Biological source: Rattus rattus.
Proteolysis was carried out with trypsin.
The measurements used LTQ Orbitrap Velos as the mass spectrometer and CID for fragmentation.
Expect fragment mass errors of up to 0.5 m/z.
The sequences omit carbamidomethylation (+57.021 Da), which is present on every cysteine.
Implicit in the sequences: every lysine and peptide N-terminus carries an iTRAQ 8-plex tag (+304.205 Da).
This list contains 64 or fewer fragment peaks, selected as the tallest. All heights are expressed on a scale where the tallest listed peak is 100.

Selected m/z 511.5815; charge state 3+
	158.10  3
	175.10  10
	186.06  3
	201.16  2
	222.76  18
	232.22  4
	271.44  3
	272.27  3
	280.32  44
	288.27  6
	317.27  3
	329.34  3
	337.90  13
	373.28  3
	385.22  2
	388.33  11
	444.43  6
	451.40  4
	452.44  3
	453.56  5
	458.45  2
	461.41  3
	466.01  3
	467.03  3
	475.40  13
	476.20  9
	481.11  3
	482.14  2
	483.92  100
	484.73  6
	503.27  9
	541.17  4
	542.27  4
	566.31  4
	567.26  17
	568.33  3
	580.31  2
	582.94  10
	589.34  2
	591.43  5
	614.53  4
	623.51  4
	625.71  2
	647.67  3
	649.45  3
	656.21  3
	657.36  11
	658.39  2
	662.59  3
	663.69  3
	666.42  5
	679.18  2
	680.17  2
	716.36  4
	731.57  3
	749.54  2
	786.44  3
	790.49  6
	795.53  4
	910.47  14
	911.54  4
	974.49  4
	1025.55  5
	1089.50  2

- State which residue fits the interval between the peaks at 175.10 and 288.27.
  The separation is 113.17, consistent with leucine or isoleucine (L/I) at residue mass 113.08.

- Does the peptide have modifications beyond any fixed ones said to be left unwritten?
  Yes. What should be reported: oxidation on M1.

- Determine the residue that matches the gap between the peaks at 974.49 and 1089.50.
  Taking the difference yields 115.01, in agreement with aspartate (D), residue mass 115.03.

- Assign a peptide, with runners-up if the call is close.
  M[Oxidation]DYEDDRLR (99%)

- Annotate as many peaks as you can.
  175.10: y_1; 222.76: y_3++; 280.32: y_4++; 288.27: y_2; 337.90: y_5++; 444.43: y_3; 483.92: y_7++; 567.26: b_2; 568.33: b_2 isotope; 623.51: b_7++; 657.36: y_5-NH3; 658.39: y_5-NH3 isotope; 974.49: b_5; 1089.50: b_6

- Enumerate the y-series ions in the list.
  y1, y2, y3, y4, y5 and y7.

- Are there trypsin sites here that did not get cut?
  1 missed: after R7.

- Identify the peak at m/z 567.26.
  At m/z 567.26: b_2, corresponding to the first 2 residues (MD), charge 1+.